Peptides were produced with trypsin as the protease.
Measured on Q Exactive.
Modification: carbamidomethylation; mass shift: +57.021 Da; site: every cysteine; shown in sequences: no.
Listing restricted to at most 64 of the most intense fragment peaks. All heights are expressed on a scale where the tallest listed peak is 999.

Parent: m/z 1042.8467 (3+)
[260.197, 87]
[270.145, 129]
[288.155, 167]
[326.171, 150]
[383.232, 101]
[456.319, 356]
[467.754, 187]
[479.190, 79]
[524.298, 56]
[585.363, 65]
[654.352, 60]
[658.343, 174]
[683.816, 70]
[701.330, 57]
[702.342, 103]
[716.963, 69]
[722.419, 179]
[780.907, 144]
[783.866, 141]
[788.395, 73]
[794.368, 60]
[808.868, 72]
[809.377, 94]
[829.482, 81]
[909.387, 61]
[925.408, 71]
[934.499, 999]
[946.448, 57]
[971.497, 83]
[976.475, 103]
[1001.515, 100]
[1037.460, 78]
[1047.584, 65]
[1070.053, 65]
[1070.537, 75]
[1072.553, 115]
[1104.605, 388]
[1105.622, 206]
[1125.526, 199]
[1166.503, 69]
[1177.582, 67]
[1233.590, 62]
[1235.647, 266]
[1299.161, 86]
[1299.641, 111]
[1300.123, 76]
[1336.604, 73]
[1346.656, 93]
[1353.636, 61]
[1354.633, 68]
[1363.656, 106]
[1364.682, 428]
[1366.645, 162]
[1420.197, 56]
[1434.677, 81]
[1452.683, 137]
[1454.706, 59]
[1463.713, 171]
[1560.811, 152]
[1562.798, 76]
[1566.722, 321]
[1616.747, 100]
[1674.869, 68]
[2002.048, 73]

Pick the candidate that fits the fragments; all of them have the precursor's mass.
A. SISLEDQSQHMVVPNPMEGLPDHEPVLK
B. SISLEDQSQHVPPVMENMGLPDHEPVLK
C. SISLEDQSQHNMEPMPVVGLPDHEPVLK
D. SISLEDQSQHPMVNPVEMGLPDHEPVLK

Answer: D, SISLEDQSQHPMVNPVEMGLPDHEPVLK.

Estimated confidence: confident
Peaks accounted for: y2 (260.197), b3-18 (270.145), b3 (288.155), int(PVE) (326.171), b4-18 (383.232), y4 (456.319), y8^2 (467.754), int(PDHE) (479.190), y9^2 (524.298), y5 (585.363), y6 (722.419), y14^2 (780.907), b14^2 (783.866), y8 (934.499), b17^2 (946.448), y18^2 (1001.515), y9 (1047.584), y19^2 (1070.053), y10 (1104.605), b10 (1125.526), y21^2 (1177.582), y11 (1235.647), b12-17 (1336.604), y24-18^2 (1354.633), y24^2 (1363.656), y12 (1364.682), y25^2 (1420.197), b13-18 (1434.677), b13 (1452.683), y26-18^2 (1454.706), y26^2 (1463.713), y14 (1560.811), b14 (1566.722), y15 (1674.869)